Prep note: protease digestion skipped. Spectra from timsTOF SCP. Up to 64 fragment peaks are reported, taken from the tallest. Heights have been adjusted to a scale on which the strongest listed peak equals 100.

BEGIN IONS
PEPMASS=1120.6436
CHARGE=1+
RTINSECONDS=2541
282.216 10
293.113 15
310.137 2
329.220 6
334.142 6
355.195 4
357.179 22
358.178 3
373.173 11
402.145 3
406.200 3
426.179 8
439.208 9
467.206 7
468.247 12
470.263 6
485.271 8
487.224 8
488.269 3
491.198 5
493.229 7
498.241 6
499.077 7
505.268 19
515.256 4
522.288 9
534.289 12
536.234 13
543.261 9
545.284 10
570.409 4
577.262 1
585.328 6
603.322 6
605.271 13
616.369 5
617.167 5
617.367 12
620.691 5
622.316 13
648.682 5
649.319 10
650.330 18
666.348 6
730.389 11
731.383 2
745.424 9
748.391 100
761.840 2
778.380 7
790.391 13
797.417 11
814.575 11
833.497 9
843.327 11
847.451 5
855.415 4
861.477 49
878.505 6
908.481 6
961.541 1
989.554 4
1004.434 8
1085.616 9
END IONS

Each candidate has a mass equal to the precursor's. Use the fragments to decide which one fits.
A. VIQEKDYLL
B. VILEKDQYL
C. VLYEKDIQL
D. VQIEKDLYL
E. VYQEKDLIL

Candidate C.

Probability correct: 0.99
Assignments:
m/z 357.18: int DIQ
m/z 358.18: int DIQ isotope
m/z 373.17: int EKD
m/z 406.20: int LYE
m/z 470.26: y4-H2O+
m/z 485.27: int KDIQ
m/z 488.27: y4+
m/z 505.27: b4+
m/z 534.29: int LYEK
m/z 536.23: int YEKD
m/z 616.37: y5+
m/z 730.39: b6-H2O+
m/z 731.38: b6-H2O+ isotope
m/z 745.42: y6+
m/z 748.39: b6+
m/z 861.48: b7+
m/z 908.48: y7+